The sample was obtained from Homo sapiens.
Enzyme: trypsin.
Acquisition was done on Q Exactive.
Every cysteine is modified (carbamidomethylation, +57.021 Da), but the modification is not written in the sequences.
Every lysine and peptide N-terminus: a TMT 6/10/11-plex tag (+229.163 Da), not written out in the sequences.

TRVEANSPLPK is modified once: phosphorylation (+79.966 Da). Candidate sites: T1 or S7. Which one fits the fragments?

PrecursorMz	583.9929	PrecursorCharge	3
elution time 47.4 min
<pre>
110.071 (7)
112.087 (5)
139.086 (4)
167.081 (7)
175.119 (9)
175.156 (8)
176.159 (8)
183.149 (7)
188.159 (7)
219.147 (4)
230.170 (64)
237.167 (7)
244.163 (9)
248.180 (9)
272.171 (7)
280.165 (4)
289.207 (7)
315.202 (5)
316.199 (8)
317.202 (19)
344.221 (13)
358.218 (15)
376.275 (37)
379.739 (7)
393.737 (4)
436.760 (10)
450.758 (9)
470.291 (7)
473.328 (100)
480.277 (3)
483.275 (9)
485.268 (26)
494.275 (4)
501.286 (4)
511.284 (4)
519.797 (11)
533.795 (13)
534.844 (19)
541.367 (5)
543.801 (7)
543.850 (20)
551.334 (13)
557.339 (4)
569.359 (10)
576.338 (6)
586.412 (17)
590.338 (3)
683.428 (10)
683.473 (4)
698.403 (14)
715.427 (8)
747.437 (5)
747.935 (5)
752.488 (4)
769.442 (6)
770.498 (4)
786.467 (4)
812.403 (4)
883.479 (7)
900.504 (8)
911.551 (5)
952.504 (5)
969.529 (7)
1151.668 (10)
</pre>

Putting the modification on S7 matches b2(2+) at 244.163, b4(2+) at 358.218 and b6(2+) at 450.758; putting it on T1 does not. TRVEANS(ph)PLPK, modified at S7.

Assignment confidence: very strong
Interpreted peaks: 112.087: imm R-NH3 | 230.170: cleaved tag | 237.167: y2(2+) | 244.163: b2(2+) | 358.218: b4(2+) | 376.275: y1 | 393.737: b5(2+) | 450.758: b6(2+) | 470.291: b2-NH3 | 473.328: y2 | 485.268: b7-H3PO4(2+) | 533.795: b8-H3PO4(2+) | 551.334: precursor-H3PO4(3+) | 569.359: b3-NH3 | 586.412: y3 | 590.338: b9-H3PO4(2+) | 698.403: b4-NH3 | 715.427: b4 | 752.488: y5-H3PO4 | 769.442: b5-NH3 | 786.467: b5 | 883.479: b6-NH3 | 900.504: b6 | 969.529: b7-H3PO4